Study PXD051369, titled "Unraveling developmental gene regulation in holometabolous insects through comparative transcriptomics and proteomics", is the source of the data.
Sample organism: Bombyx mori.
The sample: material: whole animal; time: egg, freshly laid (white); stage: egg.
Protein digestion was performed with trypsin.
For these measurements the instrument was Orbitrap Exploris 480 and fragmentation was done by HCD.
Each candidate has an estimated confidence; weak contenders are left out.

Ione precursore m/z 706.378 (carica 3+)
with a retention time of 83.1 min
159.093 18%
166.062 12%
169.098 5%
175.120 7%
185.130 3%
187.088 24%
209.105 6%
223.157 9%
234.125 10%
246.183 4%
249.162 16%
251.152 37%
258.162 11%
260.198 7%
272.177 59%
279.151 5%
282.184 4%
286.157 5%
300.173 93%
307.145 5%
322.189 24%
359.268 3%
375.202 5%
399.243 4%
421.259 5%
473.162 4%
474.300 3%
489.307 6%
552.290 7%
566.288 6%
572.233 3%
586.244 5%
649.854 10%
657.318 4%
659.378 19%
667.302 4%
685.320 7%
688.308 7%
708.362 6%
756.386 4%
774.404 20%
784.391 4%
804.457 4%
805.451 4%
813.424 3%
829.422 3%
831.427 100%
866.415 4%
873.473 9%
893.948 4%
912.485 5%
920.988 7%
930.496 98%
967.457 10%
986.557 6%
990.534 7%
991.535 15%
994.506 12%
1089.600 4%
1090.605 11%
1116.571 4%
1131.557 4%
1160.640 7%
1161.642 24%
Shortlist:
1. YITARPEYHLGNIEEALK (confidence 0.99)
Elemental formula: C96H149N25O29
Calculated mass: 2116.0953 Da
Cleavages seen: 8 of 17
From protein: protein-serine/threonine phosphatase (101740712, A0A8R2HQF0)
Residues the ladder does not order: Y1-I2, T3-Y8, G11-N12, I13-E14, L17-K18
Identified fragments:
| m/z | ion |
|---|---|
| 260.20 | y2+ |
| 873.47 | y8+ |
| 986.56 | y9+ |
| 920.99 | y16++ |
| 994.51 | b8+ |
| 1131.56 | b9+ |
| 566.29 | b9++ |
| 708.36 | b12++ |
| 829.42 | b14++ |
| 893.95 | b15++ |
| 286.16 | y5-H2O++ |
| 813.42 | b7-H2O+ |
| 756.39 | b13-NH3++ |
| 249.16 | a2+ |